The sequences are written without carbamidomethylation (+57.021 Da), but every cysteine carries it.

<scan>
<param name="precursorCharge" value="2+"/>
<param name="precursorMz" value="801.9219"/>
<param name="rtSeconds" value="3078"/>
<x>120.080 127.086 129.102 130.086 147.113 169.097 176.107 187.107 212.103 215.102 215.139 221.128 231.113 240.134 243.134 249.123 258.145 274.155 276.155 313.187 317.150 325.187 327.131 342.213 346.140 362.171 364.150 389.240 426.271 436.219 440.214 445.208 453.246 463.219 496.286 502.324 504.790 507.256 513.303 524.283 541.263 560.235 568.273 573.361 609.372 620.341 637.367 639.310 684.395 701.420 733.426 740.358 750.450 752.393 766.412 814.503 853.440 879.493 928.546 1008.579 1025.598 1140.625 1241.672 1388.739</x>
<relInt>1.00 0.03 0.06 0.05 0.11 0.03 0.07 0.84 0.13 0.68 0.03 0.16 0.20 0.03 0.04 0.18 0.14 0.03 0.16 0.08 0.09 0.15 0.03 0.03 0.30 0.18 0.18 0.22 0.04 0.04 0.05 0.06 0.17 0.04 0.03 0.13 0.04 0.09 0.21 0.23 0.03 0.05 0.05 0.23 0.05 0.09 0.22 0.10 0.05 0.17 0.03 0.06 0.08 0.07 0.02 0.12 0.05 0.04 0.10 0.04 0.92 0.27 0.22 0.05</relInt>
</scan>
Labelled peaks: F immonium = 120.08, y1-H2O = 129.10, y1-NH3 = 130.09, y1 = 147.11, a2 = 187.11, int PN = 212.10, b2 = 215.10, int IE-CO = 215.14, int FT-CO = 221.13, int FT-H2O = 231.11, int IE = 243.13, int FT = 249.12, y2-H2O = 258.15, y2 = 276.16, int LQA = 313.19, int PNL = 325.19, int DPN = 327.13, int FTD-H2O = 346.14, b3 = 362.17, int FTD = 364.15, y3 = 389.24, int LQAI = 426.27, int DPNL = 440.21, b4-H2O = 445.21, int PNLQ = 453.25, b4 = 463.22, y4 = 502.32, y9-NH3++ = 504.79, y9++ = 513.30, int PNLQA = 524.28, b5-H2O = 560.24, y5 = 573.36, int PNLQAI = 637.37, y6-NH3 = 684.40, y6 = 701.42, y7 = 814.50, y8 = 928.55, y9-NH3 = 1008.58, y9 = 1025.60, y10 = 1140.63, y11 = 1241.67, y12 = 1388.74
Top hit: DVFTDPNLQAIIEK
Assignment confidence: 99%
Also possible: none
Modifications: none
Chemical formula: C72H115N17O24
Intensity explained: 88%
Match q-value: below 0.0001
Measured neutral mass: 1601.829 Da
Order not shown by the fragments: D1-V2

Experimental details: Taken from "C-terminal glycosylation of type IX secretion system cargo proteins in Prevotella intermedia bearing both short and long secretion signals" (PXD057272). Sample species: Prevotella intermedia ATCC 25611 = DSM 20706. Sample conditions: strain: ATCC 25611; medium: brain-heart infusion and tryptic soy broth with hemin, vitamin K and cysteine; time: 24 h growth. Digestion of the proteins employed trypsin. MS used: Orbitrap Fusion Lumos.